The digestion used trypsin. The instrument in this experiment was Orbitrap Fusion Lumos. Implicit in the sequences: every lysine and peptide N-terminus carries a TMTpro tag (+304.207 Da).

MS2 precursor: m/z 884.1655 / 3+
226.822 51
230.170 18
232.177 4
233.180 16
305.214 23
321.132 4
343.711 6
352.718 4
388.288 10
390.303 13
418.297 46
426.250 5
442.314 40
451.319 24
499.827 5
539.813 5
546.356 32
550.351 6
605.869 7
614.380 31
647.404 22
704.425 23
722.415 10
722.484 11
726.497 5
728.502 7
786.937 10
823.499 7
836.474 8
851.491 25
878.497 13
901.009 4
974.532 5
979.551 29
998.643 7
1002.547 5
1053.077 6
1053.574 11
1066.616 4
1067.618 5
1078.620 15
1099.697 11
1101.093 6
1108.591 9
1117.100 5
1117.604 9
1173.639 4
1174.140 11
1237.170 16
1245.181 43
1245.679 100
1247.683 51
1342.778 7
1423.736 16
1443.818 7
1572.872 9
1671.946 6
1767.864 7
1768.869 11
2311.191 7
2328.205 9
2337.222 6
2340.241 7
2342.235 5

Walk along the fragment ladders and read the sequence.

Precursor m/z 884.1655 at 3+ works out to 2649.475 Da neutral mass.

Starting from water plus a proton (19.018), the y series reads from the C-terminus:
y1 451.319: +432.301 = K(+304.21)
y3 998.643: +547.324 = a mass that would fit D + K(+304.21)
y4 1099.697: +101.054 = T
y6 1342.778: +243.081 = a mass that would fit D + Q, or E + N, or G + W
y7 1443.818: +101.040 = T
y8 1572.872: +129.054 = E
y9 1671.946: +99.074 = V
The gap from the last y ion to the whole peptide (MH+) is 978.54, which corresponds to an unread stretch

From the N-terminus, the b series, with one proton (1.007) as its origin:
b1 418.297: +417.290 = L/I with the terminal +304.21
b2 546.356: +128.059 = Q
b3 647.404: +101.048 = T
b4 704.425: +57.021 = G
b5 851.491: +147.066 = F
b6 979.551: +128.060 = Q
b7 1078.620: +99.069 = V
b(n) 1423.736: +345.116 = an unread stretch
b(n) 1767.864: +344.128 = an unread stretch
The whole peptide (MH+ - H2O) lies 864.61 above the last b ion, matching a gap consistent with K(+304.21) + K(+304.21)

b 1423.736 plus y 1342.778 differs from the neutral mass plus two protons by 115.02 = D
b 1423.736 plus y 1099.697 differs from the neutral mass plus two protons by 128.06 = Q
b 1767.864 plus y 998.643 differs from the neutral mass plus two protons by 115.02 = D
b 1767.864 plus y 451.319 differs from the neutral mass plus two protons by 432.31 = K(+304.21)

The peptide in the match is LQTGFQVETDQTDKK, at 2649.480 Da by calculation. The mass differences alone cannot distinguish L from I.

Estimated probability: 99%
Matched peaks: y1 (451.319), y2^2+ (442.314), y3 (998.643), y3^2+ (499.827), y4 (1099.697), y4^2+ (550.351), y5^2+ (614.380), y6 (1342.778), y7 (1443.818), y7^2+ (722.415), y8 (1572.872), y8^2+ (786.937), y9 (1671.946), y9^2+ (836.474), y12^2+ (1002.547), y13^2+ (1053.077), y14^2+ (1117.100), b1 (418.297), b2 (546.356), b3 (647.404), b4 (704.425), b5 (851.491), b6 (979.551), b7 (1078.620), b10 (1423.736), b13 (1767.864), y5-NH3^2+ (605.869), y14-NH3^2+ (1108.591), a1 (390.303), a5 (823.499), parent-NH3^3+ (878.497), cleaved tag (305.214), y13^2+ M+1 (1053.574), y14^2+ M+1 (1117.604), b13 M+1 (1768.869)